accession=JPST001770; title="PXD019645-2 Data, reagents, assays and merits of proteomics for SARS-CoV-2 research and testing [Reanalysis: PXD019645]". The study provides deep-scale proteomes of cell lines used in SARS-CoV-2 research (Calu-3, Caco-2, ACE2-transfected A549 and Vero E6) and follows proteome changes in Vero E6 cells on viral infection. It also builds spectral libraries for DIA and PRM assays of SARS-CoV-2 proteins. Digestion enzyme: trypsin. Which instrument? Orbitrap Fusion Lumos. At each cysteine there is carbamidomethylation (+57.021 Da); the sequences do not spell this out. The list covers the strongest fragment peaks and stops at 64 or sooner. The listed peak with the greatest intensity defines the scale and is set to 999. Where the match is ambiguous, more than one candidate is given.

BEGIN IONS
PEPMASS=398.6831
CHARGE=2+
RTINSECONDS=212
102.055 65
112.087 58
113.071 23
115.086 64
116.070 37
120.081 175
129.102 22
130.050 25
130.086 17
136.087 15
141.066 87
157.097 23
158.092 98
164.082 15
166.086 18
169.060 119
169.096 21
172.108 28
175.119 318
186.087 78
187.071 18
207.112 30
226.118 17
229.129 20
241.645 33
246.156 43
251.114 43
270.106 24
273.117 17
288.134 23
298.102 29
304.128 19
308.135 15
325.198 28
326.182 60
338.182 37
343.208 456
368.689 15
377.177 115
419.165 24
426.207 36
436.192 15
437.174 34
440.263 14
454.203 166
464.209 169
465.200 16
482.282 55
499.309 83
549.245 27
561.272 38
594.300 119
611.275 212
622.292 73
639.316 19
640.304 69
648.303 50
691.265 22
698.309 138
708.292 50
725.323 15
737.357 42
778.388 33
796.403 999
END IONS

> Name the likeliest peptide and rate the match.
ANFSSDR
Posterior probability: 98%

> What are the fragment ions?
y1	175.119
y3	377.177
y4	464.209
y5	611.275
y6	725.323
b2	186.087
y2-NH3	273.117
y6-NH3	708.292
b2-NH3	169.060
a2	158.092
Imm-R-NH3	112.087
Imm-F	120.081

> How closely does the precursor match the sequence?
Expected m/z 398.6828; deviation +0.6 ppm.

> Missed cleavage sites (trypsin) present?
Zero missed sites.

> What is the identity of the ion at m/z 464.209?
The identity of the m/z 464.209 peak is y4: the last 4 residues (SSDR), charge 1+.